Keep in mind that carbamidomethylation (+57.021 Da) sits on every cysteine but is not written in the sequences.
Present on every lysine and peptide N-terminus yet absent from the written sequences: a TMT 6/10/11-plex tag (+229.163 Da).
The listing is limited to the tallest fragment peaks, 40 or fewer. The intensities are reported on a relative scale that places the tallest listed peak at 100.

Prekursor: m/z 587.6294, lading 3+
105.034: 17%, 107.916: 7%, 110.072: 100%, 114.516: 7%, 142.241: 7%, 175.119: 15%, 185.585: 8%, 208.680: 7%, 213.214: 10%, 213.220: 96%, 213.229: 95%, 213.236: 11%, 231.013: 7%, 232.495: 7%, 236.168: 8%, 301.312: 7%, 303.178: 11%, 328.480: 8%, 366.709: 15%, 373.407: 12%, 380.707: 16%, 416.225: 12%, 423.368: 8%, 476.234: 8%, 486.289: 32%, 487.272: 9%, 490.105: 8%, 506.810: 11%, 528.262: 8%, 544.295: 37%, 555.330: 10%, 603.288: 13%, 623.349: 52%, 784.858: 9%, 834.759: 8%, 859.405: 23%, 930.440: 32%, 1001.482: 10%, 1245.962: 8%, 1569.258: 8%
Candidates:
* QGAHHAAGQAGNEAGR (almost certain)
Modifications: only the fixed ones | Mass error: -0.1 ppm | Bond coverage: 8 of 15 | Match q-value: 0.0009 | Source protein: Suprabasin (SBSN, Q6UWP8) | Taxon: Homo sapiens | Measured neutral mass: 1759.866 Da
Peak assignments: 175.12 is y1, 303.18 is y3, 603.29 is y6, 859.41 is y9, 930.44 is y10, 1001.48 is y11, 486.29 is b3, 623.35 is b4, 380.71 is b5(2+), 416.23 is b6(2+), 110.07 is imm(H)

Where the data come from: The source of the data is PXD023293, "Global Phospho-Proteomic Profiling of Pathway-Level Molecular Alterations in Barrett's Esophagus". Biological source: Homo sapiens. The sample: material: esophageal biopsy; multiplexed: Barrett's esophagus, paired adjacent normal and non-Barrett's control biopsies. The digestion used trypsin. Analysis was carried out on Q Exactive HF-X. These are deconvoluted peaks, so an ion of higher charge, the precursor included, can appear at its 1+ m/z.